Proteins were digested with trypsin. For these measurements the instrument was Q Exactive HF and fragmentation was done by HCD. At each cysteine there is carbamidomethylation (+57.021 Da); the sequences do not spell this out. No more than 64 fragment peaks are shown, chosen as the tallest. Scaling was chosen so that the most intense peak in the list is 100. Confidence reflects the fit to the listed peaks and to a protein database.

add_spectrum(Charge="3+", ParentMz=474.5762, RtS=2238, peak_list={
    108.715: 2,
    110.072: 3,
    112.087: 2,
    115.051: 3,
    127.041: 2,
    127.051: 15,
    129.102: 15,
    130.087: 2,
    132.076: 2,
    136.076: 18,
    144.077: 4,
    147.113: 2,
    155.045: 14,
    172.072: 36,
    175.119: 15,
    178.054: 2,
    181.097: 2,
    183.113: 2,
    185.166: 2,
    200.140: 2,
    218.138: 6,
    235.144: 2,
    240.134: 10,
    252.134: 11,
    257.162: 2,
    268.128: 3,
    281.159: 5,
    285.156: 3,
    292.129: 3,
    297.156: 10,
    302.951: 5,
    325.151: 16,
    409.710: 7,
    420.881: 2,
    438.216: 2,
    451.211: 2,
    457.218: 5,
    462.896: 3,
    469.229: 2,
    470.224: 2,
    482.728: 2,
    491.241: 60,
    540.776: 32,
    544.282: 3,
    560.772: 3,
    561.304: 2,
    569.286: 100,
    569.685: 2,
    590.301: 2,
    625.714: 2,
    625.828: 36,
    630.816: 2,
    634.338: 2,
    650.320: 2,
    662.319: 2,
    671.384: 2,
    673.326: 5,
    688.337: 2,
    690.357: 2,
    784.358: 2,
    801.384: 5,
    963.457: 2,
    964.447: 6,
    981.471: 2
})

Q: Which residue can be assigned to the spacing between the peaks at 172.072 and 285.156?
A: A residue mass of 113.084, that of leucine or isoleucine (L/I), matches the observed gap of 113.084.

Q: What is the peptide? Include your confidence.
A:
  GNLGVYQETRER: 0.99

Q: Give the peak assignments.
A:
| m/z | ion |
|---|---|
| 112.087 | imm. R-NH3 |
| 136.076 | imm. Y |
| 144.077 | a2 |
| 155.045 | b2-NH3 |
| 172.072 | b2 |
| 175.119 | y1 |
| 257.162 | a3 |
| 268.128 | b3-NH3 |
| 281.159 | y4^2 |
| 285.156 | b3 |
| 292.129 | int YQ |
| 325.151 | b4-NH3 |
| 409.710 | y6^2 |
| 482.728 | y7-NH3^2 |
| 491.241 | y7^2 |
| 540.776 | y8^2 |
| 544.282 | y4-NH3 |
| 560.772 | y9-NH3^2 |
| 561.304 | y4 |
| 569.286 | y9^2 |
| 625.828 | y10^2 |
| 673.326 | y5-NH3 |
| 690.357 | y5 |
| 801.384 | y6-NH3 |
| 963.457 | y7-H2O |
| 964.447 | y7-NH3 |
| 981.471 | y7 |

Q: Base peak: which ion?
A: The ion at m/z 569.286 is y9^2, corresponding to the last 9 residues (GVYQETRER), charge 2+.